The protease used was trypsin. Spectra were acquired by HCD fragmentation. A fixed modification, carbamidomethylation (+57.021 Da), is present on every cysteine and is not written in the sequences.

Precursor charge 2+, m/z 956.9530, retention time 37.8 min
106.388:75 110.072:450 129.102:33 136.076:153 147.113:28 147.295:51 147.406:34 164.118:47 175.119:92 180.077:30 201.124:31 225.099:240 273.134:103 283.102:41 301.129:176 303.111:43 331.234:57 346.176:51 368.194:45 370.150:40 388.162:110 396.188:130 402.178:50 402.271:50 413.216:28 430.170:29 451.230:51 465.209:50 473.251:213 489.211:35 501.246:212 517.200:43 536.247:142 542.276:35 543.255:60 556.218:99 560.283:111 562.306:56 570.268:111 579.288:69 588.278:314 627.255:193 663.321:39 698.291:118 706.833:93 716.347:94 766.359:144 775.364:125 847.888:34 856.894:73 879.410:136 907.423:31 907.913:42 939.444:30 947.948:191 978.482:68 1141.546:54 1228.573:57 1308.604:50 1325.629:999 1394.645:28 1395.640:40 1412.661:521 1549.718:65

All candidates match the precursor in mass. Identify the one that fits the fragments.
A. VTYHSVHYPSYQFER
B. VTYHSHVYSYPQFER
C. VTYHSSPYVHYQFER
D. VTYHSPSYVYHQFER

Choose D, VTYHSPSYVYHQFER.

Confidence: high, 99%
Ion assignments: 175.119 (y1) | 451.230 (y3) | 579.288 (y4) | 716.347 (y5) | 879.410 (y6) | 978.482 (y7) | 1141.546 (y8) | 1228.573 (y9) | 1325.629 (y10) | 663.321 (y10++) | 1412.661 (y11) | 706.833 (y11++) | 1549.718 (y12) | 775.364 (y12++) | 856.894 (y13++) | 907.423 (y14++) | 201.124 (b2) | 501.246 (b4) | 588.278 (b5) | 1308.604 (y10-NH3) | 1394.645 (y11-H2O) | 1395.640 (y11-NH3) | 766.359 (y12-H2O++) | 847.888 (y13-H2O++) | 346.176 (b3-H2O) | 570.268 (b5-H2O) | 473.251 (a4) | 560.283 (a5) | 947.948 (precursor-H2O++) | 225.099 (int. HS) | 273.134 (int. YH-CO) | 301.129 (int. YH) | 370.150 (int. YHS-H2O) | 388.162 (int. YHS) | 402.178 (int. TYH) | 489.211 (int. TYHS) | 110.072 (imm H) | 136.076 (imm Y)